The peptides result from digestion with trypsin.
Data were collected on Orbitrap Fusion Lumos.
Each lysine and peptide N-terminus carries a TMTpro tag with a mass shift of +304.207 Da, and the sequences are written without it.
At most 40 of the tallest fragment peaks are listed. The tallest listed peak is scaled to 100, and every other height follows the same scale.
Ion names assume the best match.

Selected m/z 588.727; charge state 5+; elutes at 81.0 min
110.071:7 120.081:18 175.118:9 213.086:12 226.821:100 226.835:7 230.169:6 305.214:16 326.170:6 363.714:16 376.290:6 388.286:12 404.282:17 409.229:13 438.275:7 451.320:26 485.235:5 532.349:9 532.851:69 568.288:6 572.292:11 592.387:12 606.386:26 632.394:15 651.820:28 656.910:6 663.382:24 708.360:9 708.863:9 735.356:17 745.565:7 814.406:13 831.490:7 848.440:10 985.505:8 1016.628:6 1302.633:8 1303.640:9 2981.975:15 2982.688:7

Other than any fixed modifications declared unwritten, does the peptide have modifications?
No modifications to list.

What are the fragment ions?
* 175.118 = y1+ +R
* 409.229 = y3+ +PH
* 572.292 = y4+ +Y
* 735.356 = y5+ +Y
* 848.440 = y6+ +L
* 985.505 = y7+ +H
* 1302.633 = y10+ +PGY
* 651.820 = y10++
* 708.360 = y11++ +L
* 814.406 = y13++ +PD
* 404.282 = b1+ +V
* 632.394 = b3+ +LD
* 532.851 = b4++ +K
* 606.386 = b5++ +F
* 656.910 = b6++ +T
* 376.290 = a1+
* 213.086 = internal PD
* 326.170 = internal PDL
* 568.288 = internal PGYHL
* 110.071 = imm H
* 120.081 = imm F
* 305.214 = tag ion
* 708.863 = y11++ iso1
* 1303.640 = y10+ iso1

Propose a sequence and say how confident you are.
VLDKFTPDLPGYHLYYPHR
Estimated probability: 0.99

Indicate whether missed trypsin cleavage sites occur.
The count is 1, after K4.

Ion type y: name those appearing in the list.
y1, y3, y4, y5, y6, y7, y10, y11 and y13.